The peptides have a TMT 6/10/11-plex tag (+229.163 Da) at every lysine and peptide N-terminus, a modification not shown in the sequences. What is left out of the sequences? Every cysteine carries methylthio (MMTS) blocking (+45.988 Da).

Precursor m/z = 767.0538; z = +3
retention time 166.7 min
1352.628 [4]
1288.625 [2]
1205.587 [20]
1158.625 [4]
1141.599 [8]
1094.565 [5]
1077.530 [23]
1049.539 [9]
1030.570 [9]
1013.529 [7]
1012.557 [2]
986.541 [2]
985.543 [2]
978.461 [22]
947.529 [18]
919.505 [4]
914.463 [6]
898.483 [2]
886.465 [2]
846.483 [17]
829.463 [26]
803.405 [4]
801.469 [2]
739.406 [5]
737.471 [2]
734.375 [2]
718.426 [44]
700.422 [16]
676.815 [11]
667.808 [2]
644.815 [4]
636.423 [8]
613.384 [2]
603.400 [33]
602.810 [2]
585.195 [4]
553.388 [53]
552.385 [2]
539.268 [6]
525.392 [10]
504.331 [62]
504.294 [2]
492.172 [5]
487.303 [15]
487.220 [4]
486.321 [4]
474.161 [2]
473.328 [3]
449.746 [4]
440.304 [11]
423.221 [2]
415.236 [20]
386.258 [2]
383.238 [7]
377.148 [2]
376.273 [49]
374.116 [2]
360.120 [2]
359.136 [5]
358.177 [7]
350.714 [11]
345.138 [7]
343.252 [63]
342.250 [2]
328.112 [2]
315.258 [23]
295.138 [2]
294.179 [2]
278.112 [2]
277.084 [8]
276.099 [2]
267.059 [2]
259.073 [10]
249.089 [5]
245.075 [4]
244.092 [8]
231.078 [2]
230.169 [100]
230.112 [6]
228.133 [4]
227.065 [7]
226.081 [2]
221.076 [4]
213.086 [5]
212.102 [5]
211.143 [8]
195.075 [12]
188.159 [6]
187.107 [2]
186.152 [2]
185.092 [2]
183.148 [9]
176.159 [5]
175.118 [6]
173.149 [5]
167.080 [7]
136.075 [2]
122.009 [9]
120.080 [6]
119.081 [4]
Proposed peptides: {"LPLM[Oxidation]ECVQM[Oxidation]TQDVQK": 0.99}
Modifications: oxidation on M4 and oxidation on M9
Monoisotopic mass: 2298.1498 Da
Explained intensity: 81%
Bond coverage: 14 of 14
Measured neutral mass: 2298.140 Da
Order not shown by the fragments: none
Explained peaks:
183.148 → int. PL-CO
211.143 → int. PL
212.102 → int. TQ-H2O
228.133 → int. VQ
230.112 → int. TQ
230.169 → whole tag
231.078 → int. M[Oxidation]T-H2O
244.092 → int. QD
249.089 → int. M[Oxidation]T
259.073 → int. M[Oxidation]E-H2O
276.099 → int. QM[Oxidation]
277.084 → int. M[Oxidation]E
315.258 → a1+
343.252 → b1+
345.138 → int. TQD
350.714 → y4-H2O++
358.177 → int. PLM[Oxidation]
359.136 → int. QM[Oxidation]T-H2O
376.273 → y1+
377.148 → int. QM[Oxidation]T
415.236 → y5-NH3++
440.304 → b2+
486.321 → y2-H2O+
487.220 → int. PLM[Oxidation]E
487.303 → y2-NH3+
492.172 → int. M[Oxidation]TQD
504.331 → y2+
525.392 → a3+
539.268 → y7-NH3++
553.388 → b3+
602.810 → y8-H2O++
603.400 → y3+
636.423 → b4-CH4SO+
700.422 → b4+
718.426 → y4+
801.469 → a5+
829.463 → b5+
846.483 → y5+
914.463 → b6-CH4SO+
947.529 → y6+
978.461 → b6+
1013.529 → b7-CH4SO+
1030.570 → y7-CH4SO+
1049.539 → a7+
1077.530 → b7+
1094.565 → y7+
1158.625 → y8-CH4SO+
1205.587 → b8+
1288.625 → b9-CH4SO+
1352.628 → b9+

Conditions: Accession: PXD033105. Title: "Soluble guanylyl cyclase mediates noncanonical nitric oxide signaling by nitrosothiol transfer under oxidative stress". Organisms in this study: Mus musculus and Rattus norvegicus. Digestion protease: trypsin. Acquired on Q Exactive HF.